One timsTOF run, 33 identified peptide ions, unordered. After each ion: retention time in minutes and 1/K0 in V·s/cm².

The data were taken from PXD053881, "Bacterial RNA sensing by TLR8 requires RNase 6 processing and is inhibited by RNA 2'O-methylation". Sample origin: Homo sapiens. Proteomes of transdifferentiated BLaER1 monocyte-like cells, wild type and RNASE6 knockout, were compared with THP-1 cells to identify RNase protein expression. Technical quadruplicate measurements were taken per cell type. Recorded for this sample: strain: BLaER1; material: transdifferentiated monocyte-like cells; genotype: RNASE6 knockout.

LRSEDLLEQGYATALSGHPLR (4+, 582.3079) RT 70.2 min; 1/K0 = 0.865
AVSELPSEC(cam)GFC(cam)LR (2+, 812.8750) RT 61.1 min; 1/K0 = 1.029
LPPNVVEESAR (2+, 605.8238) RT 28.1 min; 1/K0 = 0.909
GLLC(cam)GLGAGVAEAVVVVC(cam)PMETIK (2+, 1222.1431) RT 90.6 min; 1/K0 = 1.314
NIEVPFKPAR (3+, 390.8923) RT 36.5 min; 1/K0 = 0.763
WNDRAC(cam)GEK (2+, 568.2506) RT 17.4 min; 1/K0 = 0.874
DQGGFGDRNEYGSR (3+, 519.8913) RT 13.4 min; 1/K0 = 0.759
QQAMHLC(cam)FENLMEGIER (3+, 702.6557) RT 79.1 min; 1/K0 = 0.881
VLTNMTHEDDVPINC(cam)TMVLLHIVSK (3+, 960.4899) RT 83.7 min; 1/K0 = 1.096
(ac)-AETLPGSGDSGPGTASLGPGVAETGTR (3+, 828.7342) RT 66.9 min; 1/K0 = 1.001
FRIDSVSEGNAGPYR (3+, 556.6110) RT 38.8 min; 1/K0 = 0.830
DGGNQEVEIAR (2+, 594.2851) RT 17.4 min; 1/K0 = 0.875
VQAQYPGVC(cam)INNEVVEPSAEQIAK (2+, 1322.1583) RT 66.9 min; 1/K0 = 1.326
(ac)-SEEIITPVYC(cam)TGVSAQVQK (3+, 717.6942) RT 74.3 min; 1/K0 = 0.975
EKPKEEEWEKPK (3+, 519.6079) RT 6.7 min; 1/K0 = 0.793
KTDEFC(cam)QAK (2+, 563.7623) RT 6.2 min; 1/K0 = 0.870
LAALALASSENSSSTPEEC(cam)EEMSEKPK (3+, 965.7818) RT 49.9 min; 1/K0 = 1.018
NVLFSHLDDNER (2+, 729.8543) RT 39.5 min; 1/K0 = 1.002
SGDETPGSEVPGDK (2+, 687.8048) RT 12.8 min; 1/K0 = 0.948
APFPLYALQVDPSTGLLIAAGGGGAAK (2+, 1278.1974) RT 90.7 min; 1/K0 = 1.348
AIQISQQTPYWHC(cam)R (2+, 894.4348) RT 44.8 min; 1/K0 = 1.094
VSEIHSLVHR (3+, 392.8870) RT 12.5 min; 1/K0 = 0.704
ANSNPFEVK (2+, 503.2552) RT 24.5 min; 1/K0 = 0.835
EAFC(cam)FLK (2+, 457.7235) RT 54.2 min; 1/K0 = 0.791
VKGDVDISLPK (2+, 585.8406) RT 33.6 min; 1/K0 = 0.906
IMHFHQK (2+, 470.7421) RT 13.3 min; 1/K0 = 0.859
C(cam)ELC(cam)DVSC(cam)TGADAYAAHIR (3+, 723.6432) RT 49.3 min; 1/K0 = 0.985
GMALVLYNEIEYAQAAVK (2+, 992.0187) RT 85.4 min; 1/K0 = 1.157
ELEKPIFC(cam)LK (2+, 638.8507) RT 49.0 min; 1/K0 = 0.954
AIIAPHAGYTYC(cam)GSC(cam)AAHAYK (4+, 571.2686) RT 32.8 min; 1/K0 = 0.916
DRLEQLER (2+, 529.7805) RT 15.6 min; 1/K0 = 0.847
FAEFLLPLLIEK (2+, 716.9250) RT 92.6 min; 1/K0 = 0.979
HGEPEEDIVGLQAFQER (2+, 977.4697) RT 62.1 min; 1/K0 = 1.115